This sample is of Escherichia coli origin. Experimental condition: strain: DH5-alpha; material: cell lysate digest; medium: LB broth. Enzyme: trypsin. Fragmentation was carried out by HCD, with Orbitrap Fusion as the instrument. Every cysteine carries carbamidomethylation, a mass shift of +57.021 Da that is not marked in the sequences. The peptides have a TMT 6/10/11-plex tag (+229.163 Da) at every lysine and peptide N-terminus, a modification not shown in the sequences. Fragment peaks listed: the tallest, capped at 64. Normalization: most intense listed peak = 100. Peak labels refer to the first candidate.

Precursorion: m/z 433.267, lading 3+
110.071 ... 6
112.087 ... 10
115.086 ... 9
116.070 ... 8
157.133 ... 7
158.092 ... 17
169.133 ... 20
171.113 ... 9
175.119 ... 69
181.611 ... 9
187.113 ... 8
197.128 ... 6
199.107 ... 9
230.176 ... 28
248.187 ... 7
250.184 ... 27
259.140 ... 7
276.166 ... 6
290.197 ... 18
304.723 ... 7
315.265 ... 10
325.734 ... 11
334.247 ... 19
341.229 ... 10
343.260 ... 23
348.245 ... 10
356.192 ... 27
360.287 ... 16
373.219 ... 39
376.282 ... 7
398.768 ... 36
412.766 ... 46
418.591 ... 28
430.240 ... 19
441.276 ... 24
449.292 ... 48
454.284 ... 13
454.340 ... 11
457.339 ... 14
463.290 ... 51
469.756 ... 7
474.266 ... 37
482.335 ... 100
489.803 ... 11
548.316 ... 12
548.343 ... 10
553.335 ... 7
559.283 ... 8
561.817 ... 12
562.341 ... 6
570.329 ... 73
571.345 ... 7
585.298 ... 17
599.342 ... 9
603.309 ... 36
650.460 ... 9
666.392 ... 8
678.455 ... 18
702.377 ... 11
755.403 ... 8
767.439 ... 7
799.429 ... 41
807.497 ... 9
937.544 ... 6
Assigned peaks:
175.119,y_1 +R
276.166,y_2 +T
373.219,y_3 +P
187.113,y_3++
474.266,y_4 +T
603.309,y_5 +E
702.377,y_6 +V
799.429,y_7 +P
250.184,b_2++ +LR
348.245,b_4++ +PV
412.766,b_5++ +E
463.290,b_6++ +T
562.341,b_8++ +PT
158.092,y_1-NH3
259.140,y_2-NH3
356.192,y_3-NH3
585.298,y_5-H2O
469.756,y_8-NH3++
290.197,b_3-NH3++
678.455,b_4-NH3
807.497,b_5-NH3
454.284,b_6-H2O++
553.335,b_8-H2O++
169.133,internal-PV-CO
171.113,internal-TP-CO
197.128,internal-PV
199.107,internal-TP
112.087,imm(R-NH3)
Candidate peptides:
  LRPVETPTR 99%
PTMs: only the fixed ones
Calculated monoisotopic mass: 1296.7717 Da
Share of listed intensity explained: 48%
Observed mass: 1296.779 Da